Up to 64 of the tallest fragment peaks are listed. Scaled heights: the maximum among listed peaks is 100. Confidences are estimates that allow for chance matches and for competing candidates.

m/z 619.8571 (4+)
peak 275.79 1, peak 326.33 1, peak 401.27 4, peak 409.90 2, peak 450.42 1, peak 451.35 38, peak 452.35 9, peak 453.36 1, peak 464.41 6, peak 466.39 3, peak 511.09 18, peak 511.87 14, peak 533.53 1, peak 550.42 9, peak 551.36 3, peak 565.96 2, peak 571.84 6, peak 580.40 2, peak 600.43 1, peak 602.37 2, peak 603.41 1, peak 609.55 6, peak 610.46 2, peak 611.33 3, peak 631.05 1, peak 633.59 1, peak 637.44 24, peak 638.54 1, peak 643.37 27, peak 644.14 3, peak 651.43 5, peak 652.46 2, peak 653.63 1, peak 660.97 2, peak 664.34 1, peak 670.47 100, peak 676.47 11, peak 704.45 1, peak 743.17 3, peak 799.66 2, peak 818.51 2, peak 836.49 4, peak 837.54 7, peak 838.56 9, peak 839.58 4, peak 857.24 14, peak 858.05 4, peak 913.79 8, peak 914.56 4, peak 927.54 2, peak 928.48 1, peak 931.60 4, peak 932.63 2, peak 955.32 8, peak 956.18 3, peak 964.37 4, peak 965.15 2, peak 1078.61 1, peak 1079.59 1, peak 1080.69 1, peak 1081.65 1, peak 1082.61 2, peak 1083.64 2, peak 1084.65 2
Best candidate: [TMTpro]-EVPNTVHQFQLDITVK[TMTpro], high
Mods: a TMTpro tag on the N-terminus and a TMTpro tag on K16 | Precursor error: +0.4 ppm | Explained intensity: 23% | Bond coverage: 5 of 15 | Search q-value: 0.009 | Taxon: Homo sapiens
Peaks accounted for: 451.35: y1; 452.35: y1 isotope; 550.42: y2; 551.36: y2 isotope; 602.37: a3; 651.43: y3; 652.46: y3 isotope; 743.17: b10 2+; 857.24: b12 2+; 913.79: b13 2+; 927.54: b6-NH3; 928.48: b6-NH3 isotope

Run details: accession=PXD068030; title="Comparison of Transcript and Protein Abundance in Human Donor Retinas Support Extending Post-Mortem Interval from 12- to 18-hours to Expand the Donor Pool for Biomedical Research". The specimen is from Homo sapiens. Conditions of this sample: material: retina (macular punch inferior to fovea); mixed in multiplex: post-mortem interval 12 h and 18 h, 7 donors; fraction: high pH fraction 29% acetonitrile. Proteins were subjected to digestion with trypsin. The instrument was Orbitrap Eclipse, and the fragmentation method was CID. Fragment tolerance: 0.5 m/z.